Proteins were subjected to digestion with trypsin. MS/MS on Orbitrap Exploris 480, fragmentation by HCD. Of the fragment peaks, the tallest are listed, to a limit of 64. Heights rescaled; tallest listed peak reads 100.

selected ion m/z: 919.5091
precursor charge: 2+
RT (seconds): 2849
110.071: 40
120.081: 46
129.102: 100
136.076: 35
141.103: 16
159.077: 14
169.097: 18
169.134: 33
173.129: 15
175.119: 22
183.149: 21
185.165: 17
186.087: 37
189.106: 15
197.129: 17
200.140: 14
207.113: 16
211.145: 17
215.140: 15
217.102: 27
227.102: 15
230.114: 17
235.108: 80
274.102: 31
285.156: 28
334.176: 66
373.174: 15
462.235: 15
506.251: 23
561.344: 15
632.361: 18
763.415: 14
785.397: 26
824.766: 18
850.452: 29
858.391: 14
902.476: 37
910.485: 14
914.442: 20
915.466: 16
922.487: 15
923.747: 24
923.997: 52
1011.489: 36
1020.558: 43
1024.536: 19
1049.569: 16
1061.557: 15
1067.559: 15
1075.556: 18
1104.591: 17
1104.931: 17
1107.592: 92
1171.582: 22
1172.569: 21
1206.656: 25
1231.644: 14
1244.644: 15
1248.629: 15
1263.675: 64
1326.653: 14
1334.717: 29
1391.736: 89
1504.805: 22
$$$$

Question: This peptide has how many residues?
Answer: It contains 19 residues.

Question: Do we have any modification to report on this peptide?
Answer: No modifications to list.

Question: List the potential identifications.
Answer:
  YAVIGAGVSGLSMAGMLLK 90%

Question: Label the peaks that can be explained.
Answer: 561.344 is y(5); 763.415 is y(7); 850.452 is y(8); 1020.558 is y(10); 1107.592 is y(11); 1206.656 is y(12); 1263.675 is y(13); 1334.717 is y(14); 1391.736 is y(15); 235.108 is b(2); 334.176 is b(3); 129.102 is y(1)-H2O; 207.113 is a(2); 910.485 is precursor-H2O++; 186.087 is int. GAG; 285.156 is int. GAGV; 136.076 is Imm-Y

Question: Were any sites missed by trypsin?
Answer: None were missed.

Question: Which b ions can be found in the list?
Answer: b2 and b3.

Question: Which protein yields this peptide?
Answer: UDP-galactopyranose mutase (Amuc_1072, B2UR13), residues 4 to 22.